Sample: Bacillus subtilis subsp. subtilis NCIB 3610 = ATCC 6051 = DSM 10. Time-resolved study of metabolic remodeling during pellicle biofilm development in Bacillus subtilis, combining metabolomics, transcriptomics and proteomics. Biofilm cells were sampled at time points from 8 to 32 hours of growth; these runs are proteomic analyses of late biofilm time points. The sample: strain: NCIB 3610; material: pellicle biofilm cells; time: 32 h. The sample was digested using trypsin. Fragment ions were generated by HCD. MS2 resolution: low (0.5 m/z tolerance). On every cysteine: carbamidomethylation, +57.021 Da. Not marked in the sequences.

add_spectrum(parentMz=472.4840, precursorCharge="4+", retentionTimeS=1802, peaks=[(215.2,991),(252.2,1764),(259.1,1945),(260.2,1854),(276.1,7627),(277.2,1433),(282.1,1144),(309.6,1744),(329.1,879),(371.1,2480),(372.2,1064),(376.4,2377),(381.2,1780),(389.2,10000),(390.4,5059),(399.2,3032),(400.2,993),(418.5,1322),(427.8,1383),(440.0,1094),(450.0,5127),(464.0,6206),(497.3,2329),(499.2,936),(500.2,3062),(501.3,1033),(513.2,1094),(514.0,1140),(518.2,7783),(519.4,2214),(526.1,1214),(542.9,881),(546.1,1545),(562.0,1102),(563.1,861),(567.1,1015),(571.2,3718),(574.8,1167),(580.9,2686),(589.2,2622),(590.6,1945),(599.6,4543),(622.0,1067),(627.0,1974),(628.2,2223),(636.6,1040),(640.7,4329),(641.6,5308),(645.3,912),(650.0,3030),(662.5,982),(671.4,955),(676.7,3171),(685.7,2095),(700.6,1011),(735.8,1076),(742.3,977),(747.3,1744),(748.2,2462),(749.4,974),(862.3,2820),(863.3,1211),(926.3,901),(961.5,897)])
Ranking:
#1 FGGHFVSGHVDGTAEITR	0.99
Formula: C83H123N25O26 | Theoretical neutral mass: 1885.9071 Da | Mass error: -0.1 ppm | Intensity explained: 52% | Backbone bonds with an ion: 11 of 17 | Measured neutral mass: 1885.907 Da
Ions assigned: 389.2 (y3); 518.2 (y4); 276.1 (y2); 464.0 (b9^2+); 599.6 (b12^2+); 640.7 (b13-H2O^2+); 571.2 (b11^2+); 399.2 (b4); 650.0 (b13^2+); 862.3 (y8); 589.2 (y5); 371.1 (y3-H2O or a4); 519.4 (y4 isotope); 685.7 (b14^2+); 259.1 (y2-NH3); 747.3 (y7); 546.1 (b5); 863.3 (y8 isotope); 513.2 (b10^2+); 622.0 (y12^2+); 400.2 (b4 isotope); 671.4 (y13^2+); 645.3 (b6); 926.3 (b9); 961.5 (y9)